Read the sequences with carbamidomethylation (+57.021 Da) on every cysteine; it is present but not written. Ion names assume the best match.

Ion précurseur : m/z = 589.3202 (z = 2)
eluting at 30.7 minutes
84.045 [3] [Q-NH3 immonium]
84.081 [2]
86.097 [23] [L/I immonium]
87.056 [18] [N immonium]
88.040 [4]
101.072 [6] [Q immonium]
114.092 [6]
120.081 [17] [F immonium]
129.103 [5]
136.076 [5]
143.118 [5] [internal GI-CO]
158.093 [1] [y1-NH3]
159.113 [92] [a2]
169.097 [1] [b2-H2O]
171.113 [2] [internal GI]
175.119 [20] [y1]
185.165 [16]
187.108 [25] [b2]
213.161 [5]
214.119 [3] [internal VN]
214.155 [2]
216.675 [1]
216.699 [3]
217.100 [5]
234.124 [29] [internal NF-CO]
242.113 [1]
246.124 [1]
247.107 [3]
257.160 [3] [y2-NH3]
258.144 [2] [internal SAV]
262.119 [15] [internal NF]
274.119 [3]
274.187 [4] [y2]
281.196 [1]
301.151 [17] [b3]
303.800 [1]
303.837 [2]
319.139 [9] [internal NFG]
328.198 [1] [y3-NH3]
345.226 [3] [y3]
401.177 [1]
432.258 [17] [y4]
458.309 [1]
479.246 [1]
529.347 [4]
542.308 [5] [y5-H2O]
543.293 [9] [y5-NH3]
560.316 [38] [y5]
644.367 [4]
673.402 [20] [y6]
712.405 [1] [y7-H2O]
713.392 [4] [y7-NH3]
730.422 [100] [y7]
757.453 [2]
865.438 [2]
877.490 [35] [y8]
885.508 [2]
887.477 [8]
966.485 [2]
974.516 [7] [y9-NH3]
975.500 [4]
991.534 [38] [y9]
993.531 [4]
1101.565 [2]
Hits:
1. SVNFGIQSAVR (99%)
Monoisotopic mass: 1176.6251 Da; Error: +0.6 ppm; Share of listed intensity explained: 85%; Bonds covered: 9 of 10; Species: Mus musculus; Precursor neutral mass: 1176.626 Da; Termini: one end was not made by the enzyme; Stretches of unproven order: S1-V2

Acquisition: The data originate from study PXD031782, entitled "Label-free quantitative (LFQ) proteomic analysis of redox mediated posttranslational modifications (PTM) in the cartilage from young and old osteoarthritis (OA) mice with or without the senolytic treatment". Derived from Mus musculus. The sample: strain: C57BL/6; material: knee joint cartilage; health: osteoarthritis (anterior cruciate ligament transection). Enzymatic digestion was performed using trypsin. The instrument in this experiment was Q Exactive HF.